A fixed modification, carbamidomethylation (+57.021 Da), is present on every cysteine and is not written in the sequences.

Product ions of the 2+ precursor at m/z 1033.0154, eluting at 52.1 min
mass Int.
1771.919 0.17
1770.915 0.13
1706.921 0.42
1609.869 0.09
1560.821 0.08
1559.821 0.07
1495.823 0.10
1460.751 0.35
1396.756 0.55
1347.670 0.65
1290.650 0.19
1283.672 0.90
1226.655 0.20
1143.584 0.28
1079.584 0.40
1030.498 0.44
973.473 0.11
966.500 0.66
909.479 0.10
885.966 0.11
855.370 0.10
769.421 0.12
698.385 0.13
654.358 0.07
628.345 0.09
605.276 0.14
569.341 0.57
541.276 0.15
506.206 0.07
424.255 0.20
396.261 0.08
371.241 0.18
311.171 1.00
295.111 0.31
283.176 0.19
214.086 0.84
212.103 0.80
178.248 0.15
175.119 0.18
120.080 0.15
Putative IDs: {"FM[Oxidation]PNVLGFLGGM[Oxidation]AEPTPVR": 0.99}
Elemental formula: C93H145N23O26S2; Calculated mass: 2064.0173 Da; Precursor mass error: -0.5 ppm; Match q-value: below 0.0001; Order not shown by the fragments: F1-M2, P3-N4, G11-M12, P15-T16, P17-V18
Fragment matches:
175.119	y1
371.241	y3
569.341	y5
698.385	y6
769.421	y7
973.473	y9
1030.498	y10
1143.584	y11
1290.650	y12
1347.670	y13
1460.751	y14
1559.821	y15
1770.915	y17
885.966	y17(2+)
295.111	b2
506.206	b4
605.276	b5
909.479	y9-CH4SO
966.500	y10-CH4SO
1079.584	y11-CH4SO
1226.655	y12-CH4SO
1283.672	y13-CH4SO
1396.756	y14-CH4SO
1495.823	y15-CH4SO
1609.869	y16-CH4SO
1706.921	y17-CH4SO
541.276	b5-CH4SO
654.358	b6-CH4SO
311.171	int. PNV
424.255	int. PNVL
628.345	int. PNVLGF
120.080	immonium F
1560.821	y15 iso1
1771.919	y17 iso1

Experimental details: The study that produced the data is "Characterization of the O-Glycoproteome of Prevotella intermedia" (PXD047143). The specimen is from Prevotella intermedia ATCC 25611 = DSM 20706. Protein digestion was performed with trypsin. The instrument in this experiment was Orbitrap Fusion Lumos.